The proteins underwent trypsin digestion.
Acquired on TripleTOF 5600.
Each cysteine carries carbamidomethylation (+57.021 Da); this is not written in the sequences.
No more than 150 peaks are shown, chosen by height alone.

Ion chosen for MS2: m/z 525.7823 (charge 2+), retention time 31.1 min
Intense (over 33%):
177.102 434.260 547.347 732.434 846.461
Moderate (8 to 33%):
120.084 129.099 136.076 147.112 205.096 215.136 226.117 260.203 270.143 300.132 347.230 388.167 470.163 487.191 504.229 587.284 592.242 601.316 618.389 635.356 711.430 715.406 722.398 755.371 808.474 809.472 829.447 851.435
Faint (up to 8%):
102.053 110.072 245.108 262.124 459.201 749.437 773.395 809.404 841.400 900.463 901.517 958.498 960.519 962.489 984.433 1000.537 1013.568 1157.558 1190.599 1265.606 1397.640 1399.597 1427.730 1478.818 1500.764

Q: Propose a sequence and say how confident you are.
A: GFNNAISSLK
Posterior probability: 0.99

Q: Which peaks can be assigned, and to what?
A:
120.084	imm. F
147.112	y1+
177.102	a2+
205.096	b2+
260.203	y2+
300.132	int. NNA
347.230	y3+
434.260	y4+
487.191	b5-NH3+
504.229	b5+
547.347	y5+
618.389	y6+
715.406	y7-NH3+
732.434	y7+
829.447	y8-NH3+
846.461	y8+